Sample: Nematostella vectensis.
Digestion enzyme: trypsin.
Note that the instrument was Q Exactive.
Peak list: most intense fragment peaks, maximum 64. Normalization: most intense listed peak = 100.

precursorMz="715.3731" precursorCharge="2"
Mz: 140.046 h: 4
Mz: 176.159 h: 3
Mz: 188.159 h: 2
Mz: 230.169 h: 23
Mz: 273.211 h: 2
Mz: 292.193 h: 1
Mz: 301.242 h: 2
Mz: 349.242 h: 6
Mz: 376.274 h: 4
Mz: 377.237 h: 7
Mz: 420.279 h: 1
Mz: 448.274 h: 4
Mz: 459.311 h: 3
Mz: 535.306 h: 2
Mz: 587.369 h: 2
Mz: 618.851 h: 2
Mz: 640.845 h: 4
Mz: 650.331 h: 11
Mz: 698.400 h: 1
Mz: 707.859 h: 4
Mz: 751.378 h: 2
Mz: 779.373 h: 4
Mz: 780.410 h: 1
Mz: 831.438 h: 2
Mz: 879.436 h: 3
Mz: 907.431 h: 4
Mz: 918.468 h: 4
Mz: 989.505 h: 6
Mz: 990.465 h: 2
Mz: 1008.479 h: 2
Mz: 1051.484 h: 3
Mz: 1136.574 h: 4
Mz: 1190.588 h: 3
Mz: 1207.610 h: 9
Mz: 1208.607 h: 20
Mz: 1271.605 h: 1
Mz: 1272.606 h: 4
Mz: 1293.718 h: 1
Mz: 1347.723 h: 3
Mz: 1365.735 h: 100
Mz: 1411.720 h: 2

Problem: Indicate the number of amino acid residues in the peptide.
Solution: The peptide has 8 residues.

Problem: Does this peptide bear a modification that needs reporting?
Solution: Yes. Modification entry: a TMT 6/10/11-plex tag on the N-terminus, oxidation on M7 and a TMT 6/10/11-plex tag on K8.

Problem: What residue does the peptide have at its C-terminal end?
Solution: Lysine (K)

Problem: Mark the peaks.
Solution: 376.274 y1; 780.410 y4; 377.237 b1; 448.274 b2; 535.306 b3; 650.331 b4; 779.373 b5; 907.431 b6; 459.311 y2-CH4SO; 587.369 y3-CH4SO; 831.438 y5-CH4SO; 918.468 y6-CH4SO; 989.505 y7-CH4SO; 990.465 b7-CH4SO; 349.242 a1; 420.279 a2; 751.378 a5; 879.436 a6; 230.169 intact tag

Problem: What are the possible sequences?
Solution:
1. (+229.16)-FASDEQM(+15.99)K(+229.16) (99%)

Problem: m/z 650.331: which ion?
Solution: m/z 650.331, ion b4, the first 4 residues (FASD), charge 1+.

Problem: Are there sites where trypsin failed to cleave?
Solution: No missed cleavages.